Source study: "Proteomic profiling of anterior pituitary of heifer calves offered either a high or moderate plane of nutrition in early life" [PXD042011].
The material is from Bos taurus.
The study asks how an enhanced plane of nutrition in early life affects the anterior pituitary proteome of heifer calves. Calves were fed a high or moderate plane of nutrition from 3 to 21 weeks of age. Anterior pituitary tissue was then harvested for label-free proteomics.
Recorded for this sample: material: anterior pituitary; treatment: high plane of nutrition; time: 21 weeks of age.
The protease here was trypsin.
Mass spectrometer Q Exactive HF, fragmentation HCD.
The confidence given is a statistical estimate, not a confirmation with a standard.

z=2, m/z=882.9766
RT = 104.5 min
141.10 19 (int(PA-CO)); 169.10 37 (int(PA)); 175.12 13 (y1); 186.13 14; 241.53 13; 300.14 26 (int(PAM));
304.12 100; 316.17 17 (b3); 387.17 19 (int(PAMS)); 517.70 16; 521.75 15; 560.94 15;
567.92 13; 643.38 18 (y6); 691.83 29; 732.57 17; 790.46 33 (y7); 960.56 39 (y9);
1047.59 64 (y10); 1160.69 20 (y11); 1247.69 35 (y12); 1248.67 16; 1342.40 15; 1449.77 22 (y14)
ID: AFPAMSLSGLFANAVLR
Confidence: 98%
Elemental formula: C81H129N21O21S; Monoisotopic mass: 1763.9393 Da; Error: -0.3 ppm; Bond coverage: 8 of 16; Order taken from the database: A1-P3, A4-M5, G9-L10, A12-L16